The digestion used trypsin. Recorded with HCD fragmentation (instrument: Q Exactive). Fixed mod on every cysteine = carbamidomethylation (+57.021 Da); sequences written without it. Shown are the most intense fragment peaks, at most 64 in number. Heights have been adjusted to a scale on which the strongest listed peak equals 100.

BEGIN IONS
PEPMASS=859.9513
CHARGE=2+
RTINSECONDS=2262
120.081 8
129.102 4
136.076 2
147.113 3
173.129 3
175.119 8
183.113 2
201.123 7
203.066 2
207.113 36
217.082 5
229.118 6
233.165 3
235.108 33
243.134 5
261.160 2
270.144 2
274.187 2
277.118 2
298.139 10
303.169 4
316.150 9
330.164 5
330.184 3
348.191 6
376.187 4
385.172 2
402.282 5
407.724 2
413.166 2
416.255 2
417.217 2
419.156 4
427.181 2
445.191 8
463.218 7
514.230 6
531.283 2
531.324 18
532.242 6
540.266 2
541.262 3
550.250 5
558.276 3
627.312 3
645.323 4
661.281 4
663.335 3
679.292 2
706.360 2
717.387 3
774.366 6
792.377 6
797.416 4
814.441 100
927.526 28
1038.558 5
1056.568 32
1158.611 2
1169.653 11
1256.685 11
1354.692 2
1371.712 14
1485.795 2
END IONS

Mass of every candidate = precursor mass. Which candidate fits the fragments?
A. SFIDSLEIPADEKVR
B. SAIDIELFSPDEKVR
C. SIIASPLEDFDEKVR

It's A: SFIDSLEIPADEKVR.

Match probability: 0.99
Assigned peaks: 120.081 [imm F], 173.129 [internal-SL-CO], 175.119 [y1], 183.113 [internal-SL-H2O], 201.123 [internal-SL], 203.066 [internal-DS], 207.113 [a2], 229.118 [internal-ID], 233.165 [internal-FI-CO], 235.108 [b2], 243.134 [internal-LE], 261.160 [internal-FI], 274.187 [y2], 298.139 [internal-IDS-H2O], 316.150 [internal-IDS], 330.164 [internal-SLE], 330.184 [b3-H2O], 348.191 [b3], 376.187 [internal-FID], 402.282 [y3], 407.724 [y7++], 413.166 [internal-PADE], 445.191 [internal-DSLE], 463.218 [b4], 531.324 [y4], 532.242 [b5-H2O], 541.262 [internal-PADEK], 550.250 [b5], 645.323 [b6-H2O], 663.335 [b6], 717.387 [y6], 774.366 [b7-H2O], 792.377 [b7], 797.416 [y7-NH3], 814.441 [y7], 927.526 [y8], 1038.558 [y9-H2O], 1056.568 [y9], 1169.653 [y10], 1256.685 [y11], 1354.692 [y12-NH3], 1371.712 [y12]